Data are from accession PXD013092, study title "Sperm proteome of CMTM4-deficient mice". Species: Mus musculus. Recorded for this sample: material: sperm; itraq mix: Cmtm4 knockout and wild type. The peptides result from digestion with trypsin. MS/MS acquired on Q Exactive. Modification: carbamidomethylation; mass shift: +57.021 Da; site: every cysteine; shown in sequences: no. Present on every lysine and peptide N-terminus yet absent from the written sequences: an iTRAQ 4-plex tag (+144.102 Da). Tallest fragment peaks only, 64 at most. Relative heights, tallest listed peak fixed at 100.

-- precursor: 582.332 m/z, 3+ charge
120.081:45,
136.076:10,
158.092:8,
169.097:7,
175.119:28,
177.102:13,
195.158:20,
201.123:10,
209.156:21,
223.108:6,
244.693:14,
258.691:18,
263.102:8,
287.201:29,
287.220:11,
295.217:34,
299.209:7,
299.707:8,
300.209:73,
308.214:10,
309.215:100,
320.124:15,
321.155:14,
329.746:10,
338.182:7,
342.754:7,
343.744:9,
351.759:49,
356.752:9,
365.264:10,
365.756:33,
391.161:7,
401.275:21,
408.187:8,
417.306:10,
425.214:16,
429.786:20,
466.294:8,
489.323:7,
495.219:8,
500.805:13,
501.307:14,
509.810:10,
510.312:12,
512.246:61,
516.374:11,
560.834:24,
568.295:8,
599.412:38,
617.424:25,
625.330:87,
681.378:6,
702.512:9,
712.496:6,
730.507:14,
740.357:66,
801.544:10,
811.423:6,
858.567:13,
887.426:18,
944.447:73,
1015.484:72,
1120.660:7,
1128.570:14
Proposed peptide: KVTIAGFDLSSYR
Chance of being right: 99%
Calculated monoisotopic mass: 1743.9763 Da; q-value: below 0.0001; Precursor neutral mass: 1743.974 Da; Order not fixed by the main ion series: none
Fragment ions:
120.081:45 "immonium F",
136.076:10 "immonium Y",
158.092:8 "y1-NH3",
169.097:7 "?",
175.119:28 "y1",
177.102:13 "?",
195.158:20 "?",
201.123:10 "int VT",
209.156:21 "b1^2",
223.108:6 "?",
244.693:14 "?",
258.691:18 "b2^2",
263.102:8 "int FD",
287.201:29 "?",
287.220:11 "?",
295.217:34 "?",
299.209:7 "?",
299.707:8 "?",
300.209:73 "b3-H2O^2",
308.214:10 "?",
309.215:100 "b3^2",
320.124:15 "int GFD",
321.155:14 "y2-NH3",
329.746:10 "?",
338.182:7 "y2",
342.754:7 "?",
343.744:9 "?",
351.759:49 "?",
356.752:9 "b4-H2O^2",
365.264:10 "?",
365.756:33 "b4^2",
391.161:7 "int AGFD",
401.275:21 "b5^2",
408.187:8 "y3-NH3",
417.306:10 "b1",
425.214:16 "y3",
429.786:20 "b6^2",
466.294:8 "?",
489.323:7 "?",
495.219:8 "y4-NH3",
500.805:13 "?",
501.307:14 "?",
509.810:10 "?",
510.312:12 "?",
512.246:61 "y4",
516.374:11 "b2",
560.834:24 "b8^2",
568.295:8 "?",
599.412:38 "b3-H2O",
617.424:25 "b3",
625.330:87 "y5",
681.378:6 "?",
702.512:9 "a4",
712.496:6 "b4-H2O",
730.507:14 "b4",
740.357:66 "y6",
801.544:10 "b5",
811.423:6 "?",
858.567:13 "b6",
887.426:18 "y7",
944.447:73 "y8",
1015.484:72 "y9",
1120.660:7 "b8",
1128.570:14 "y10"